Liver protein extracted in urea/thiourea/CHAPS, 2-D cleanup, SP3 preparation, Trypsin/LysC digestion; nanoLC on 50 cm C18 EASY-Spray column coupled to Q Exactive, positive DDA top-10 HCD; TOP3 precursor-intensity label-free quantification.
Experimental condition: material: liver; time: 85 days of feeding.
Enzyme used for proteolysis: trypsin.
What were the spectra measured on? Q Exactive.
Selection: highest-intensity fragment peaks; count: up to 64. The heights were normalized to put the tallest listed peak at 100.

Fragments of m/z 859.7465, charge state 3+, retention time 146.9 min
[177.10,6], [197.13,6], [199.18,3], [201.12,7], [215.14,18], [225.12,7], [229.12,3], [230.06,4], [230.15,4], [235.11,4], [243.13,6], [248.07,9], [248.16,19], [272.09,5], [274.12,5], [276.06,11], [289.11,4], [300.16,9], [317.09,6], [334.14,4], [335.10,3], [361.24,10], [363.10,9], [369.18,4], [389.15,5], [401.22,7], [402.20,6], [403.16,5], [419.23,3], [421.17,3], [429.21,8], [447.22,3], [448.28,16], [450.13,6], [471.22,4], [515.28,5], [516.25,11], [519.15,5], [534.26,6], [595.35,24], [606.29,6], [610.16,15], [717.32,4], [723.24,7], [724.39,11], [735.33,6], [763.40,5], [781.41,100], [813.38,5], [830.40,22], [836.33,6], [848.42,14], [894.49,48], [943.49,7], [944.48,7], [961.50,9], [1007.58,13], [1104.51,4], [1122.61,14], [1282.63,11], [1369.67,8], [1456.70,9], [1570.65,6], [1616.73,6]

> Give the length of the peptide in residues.
It has 23 residues.

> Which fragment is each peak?
SL internal = 201.12 | a(2) = 215.14 | b(2)-H2O = 225.12 | DL internal = 229.12 | C[Carbamidomethyl]S-H2O internal = 230.06 | y(2)-H2O = 230.15 | FS internal = 235.11 | b(2) = 243.13 | C[Carbamidomethyl]S internal = 248.07 | y(2) = 248.16 | LC[Carbamidomethyl] internal = 274.12 | C[Carbamidomethyl]D internal = 276.06 | SSN internal = 289.11 | b(3) = 300.16 | C[Carbamidomethyl]SS-H2O internal = 317.09 | GEF internal = 334.14 | C[Carbamidomethyl]SS internal = 335.10 | y(3) = 361.24 | SC[Carbamidomethyl]D internal = 363.10 | C[Carbamidomethyl]DL internal = 389.15 | SSNL internal = 402.20 | a(4) = 419.23 | GEFS internal = 421.17 | b(4)-H2O = 429.21 | b(4) = 447.22 | y(4) = 448.28 | SSC[Carbamidomethyl]D internal = 450.13 | b(5)-H2O = 516.25 | b(5) = 534.26 | y(5) = 595.35 | b(7)-H2O = 717.32 | y(6) = 724.39 | b(7) = 735.33 | y(7)-H2O = 763.40 | y(7) = 781.41 | b(8)-H2O = 830.40 | b(8) = 848.42 | y(8) = 894.49 | b(9)-H2O = 943.49 | b(9)-NH3 = 944.48 | b(9) = 961.50 | y(9) = 1007.58 | b(10)-NH3 = 1104.51 | y(10) = 1122.61 | y(11) = 1282.63 | y(12) = 1369.67 | y(13) = 1456.70 | b(14) = 1570.65 | y(14) = 1616.73

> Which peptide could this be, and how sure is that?
ELGFSSNLLC[Carbamidomethyl]SSC[Carbamidomethyl]DLLGEFSLTK, 99%